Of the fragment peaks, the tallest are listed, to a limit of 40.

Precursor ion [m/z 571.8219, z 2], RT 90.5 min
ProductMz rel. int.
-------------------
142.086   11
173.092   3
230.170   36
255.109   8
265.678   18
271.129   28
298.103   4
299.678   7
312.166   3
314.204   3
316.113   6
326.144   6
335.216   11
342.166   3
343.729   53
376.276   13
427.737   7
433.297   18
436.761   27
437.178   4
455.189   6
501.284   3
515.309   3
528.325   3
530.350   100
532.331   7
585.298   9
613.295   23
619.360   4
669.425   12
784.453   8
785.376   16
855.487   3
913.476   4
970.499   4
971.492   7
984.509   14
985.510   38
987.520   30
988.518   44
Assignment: (ac)-VEADRPGK(tmt) (confidence 99%)
Mods: acetylation on the N-terminus and a TMT 6/10/11-plex tag on K8
Theoretical neutral mass: 1141.6294 Da
Share of listed intensity explained: 61%
Bonds covered: 7 of 7
Neutral mass: 1141.629 Da
Residues the ladder does not order: none
Ion assignments:
- b1, 142.086
- cleaved tag, 230.170
- b2, 271.129
- int. EAD-H2O, 298.103
- int. EAD, 316.113
- y4-NH3^2, 335.216
- b3, 342.166
- y4^2, 343.729
- y1, 376.276
- y2, 433.297
- y6^2, 436.761
- y7^2, 501.284
- y3, 530.350
- a5, 585.298
- b5, 613.295
- y4-NH3, 669.425
- y5-NH3, 784.453
- y6-NH3, 855.487

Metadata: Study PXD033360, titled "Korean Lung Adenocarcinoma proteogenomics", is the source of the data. Derived from Homo sapiens. Sample details: material: lung tissue; clinical group: never-smoker lung adenocarcinoma without EGFR or ALK alteration; extract: tryptic peptides, high-pH reversed-phase fraction, global proteome; fraction: 9. The proteins had been digested by trypsin. Instrument: Q Exactive; fragmentation: HCD.